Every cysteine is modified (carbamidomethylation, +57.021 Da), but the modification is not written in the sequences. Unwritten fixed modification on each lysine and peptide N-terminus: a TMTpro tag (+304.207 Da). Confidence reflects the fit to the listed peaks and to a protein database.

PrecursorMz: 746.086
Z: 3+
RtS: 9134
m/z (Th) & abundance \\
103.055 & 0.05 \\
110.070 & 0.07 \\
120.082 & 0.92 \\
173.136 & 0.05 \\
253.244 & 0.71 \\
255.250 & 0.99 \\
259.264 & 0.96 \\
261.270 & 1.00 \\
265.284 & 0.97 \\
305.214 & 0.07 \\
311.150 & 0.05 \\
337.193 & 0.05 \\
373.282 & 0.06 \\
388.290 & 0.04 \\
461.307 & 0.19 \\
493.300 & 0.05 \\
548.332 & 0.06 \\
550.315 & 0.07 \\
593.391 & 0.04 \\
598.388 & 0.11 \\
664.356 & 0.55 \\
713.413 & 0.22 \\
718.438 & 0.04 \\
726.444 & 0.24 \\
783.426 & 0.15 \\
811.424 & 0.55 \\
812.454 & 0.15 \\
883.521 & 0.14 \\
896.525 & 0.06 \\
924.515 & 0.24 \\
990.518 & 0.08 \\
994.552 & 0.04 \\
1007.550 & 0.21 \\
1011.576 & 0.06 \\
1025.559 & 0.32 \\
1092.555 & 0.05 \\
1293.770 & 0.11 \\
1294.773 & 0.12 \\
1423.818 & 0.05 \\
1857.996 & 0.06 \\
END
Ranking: {"STGNFLTLSQAVDKF": "firm"}
Mods: only the fixed ones; Molecular formula: C89[13C]14H164N20[15N]4O30; Monoisotopic mass: 2235.2396 Da; Share of listed intensity explained: 37%; Peptide ends: one end was not made by the enzyme; Residues the ladder does not order: S1-T2, L8-S9, A11-V12, K14-F15
Labelled peaks:
ion	m/z
y2	598.39
y3	713.41
y5	883.52
y6	1011.58
b2	493.30
b3	550.32
b4	664.36
b5	811.42
b6	924.52
b7	1025.56
y6-NH3	994.55
b7-H2O	1007.55
a5	783.43
AVDK internal	718.44
imm(F)	120.08
cleaved tag	305.21

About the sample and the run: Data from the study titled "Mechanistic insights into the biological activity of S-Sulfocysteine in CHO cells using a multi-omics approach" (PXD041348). Source organism: Cricetulus griseus. The digesting enzyme was trypsin. The experiment used timsTOF Pro as its mass spectrometer.